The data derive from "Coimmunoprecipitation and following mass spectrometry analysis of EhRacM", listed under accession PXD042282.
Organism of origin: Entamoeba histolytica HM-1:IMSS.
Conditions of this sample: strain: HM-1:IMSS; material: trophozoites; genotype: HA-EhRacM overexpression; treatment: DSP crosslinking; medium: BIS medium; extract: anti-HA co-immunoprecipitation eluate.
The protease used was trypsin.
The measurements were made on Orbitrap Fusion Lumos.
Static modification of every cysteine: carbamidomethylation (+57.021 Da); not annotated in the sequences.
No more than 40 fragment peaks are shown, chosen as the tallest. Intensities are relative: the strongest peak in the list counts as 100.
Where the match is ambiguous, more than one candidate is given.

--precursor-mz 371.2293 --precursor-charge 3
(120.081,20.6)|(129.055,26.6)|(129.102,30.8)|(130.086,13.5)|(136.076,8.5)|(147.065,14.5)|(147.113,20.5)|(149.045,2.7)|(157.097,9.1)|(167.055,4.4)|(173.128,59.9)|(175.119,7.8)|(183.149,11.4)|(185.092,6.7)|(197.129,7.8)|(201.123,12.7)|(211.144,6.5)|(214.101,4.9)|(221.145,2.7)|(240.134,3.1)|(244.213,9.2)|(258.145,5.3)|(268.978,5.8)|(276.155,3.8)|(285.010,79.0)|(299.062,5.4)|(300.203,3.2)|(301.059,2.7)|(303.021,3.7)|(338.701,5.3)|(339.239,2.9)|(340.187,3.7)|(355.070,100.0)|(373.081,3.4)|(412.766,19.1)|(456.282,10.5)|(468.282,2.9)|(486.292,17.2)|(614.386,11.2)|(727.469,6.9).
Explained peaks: 147.113 (y1), 276.155 (y2), 486.292 (y4), 614.386 (y5), 727.469 (y6), 412.766 (y7 2+), 456.282 (y8 2+), 201.123 (b2), 129.102 (y1-H2O), 130.086 (y1-NH3), 258.145 (y2-H2O), 468.282 (y4-H2O), 173.128 (a2), 339.239 (PIK internal), 340.187 (PIE internal)
ID: SLSPIKPIEK - 0.99
Precursor mass error: +1.1 ppm; Share of listed intensity explained: 38%; Bond coverage: 7 of 9; Precursor neutral mass: 1110.666 Da; Order taken from the database: S1-L2, P7-I8